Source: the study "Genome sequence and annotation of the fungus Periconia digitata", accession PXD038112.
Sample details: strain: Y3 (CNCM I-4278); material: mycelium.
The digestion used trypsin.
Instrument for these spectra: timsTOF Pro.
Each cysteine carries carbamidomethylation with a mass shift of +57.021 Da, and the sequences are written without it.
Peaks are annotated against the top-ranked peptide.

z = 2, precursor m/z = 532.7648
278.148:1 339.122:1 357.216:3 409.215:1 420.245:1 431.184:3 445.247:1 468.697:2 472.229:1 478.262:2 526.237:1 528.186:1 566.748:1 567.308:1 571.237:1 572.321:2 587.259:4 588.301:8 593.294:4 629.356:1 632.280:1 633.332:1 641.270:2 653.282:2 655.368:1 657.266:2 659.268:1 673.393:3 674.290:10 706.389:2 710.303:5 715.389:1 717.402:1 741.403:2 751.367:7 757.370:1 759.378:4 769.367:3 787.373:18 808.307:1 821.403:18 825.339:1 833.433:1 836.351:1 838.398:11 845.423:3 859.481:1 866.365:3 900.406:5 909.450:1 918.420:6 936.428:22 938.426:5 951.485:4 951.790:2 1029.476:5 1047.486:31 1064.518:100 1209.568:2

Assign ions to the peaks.
278.15 -> y2 +MK | 478.26 -> y4 +SI | 593.29 -> y5 +D | 706.39 -> y6 +I | 821.40 -> y7 +D | 936.43 -> y8 +D | 472.23 -> b4 | 587.26 -> b5 +D | 674.29 -> b6 +S | 787.37 -> b7 +I | 918.42 -> b8 +M | 657.27 -> b6-17 | 769.37 -> b7-18 | 900.41 -> b8-18 | 759.38 -> a7 | 1064.52 -> prec

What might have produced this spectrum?
KDDIDSIMK
Assignment confidence: secure
Also possible: nothing close

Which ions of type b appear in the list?
b4, b5, b6, b7 and b8.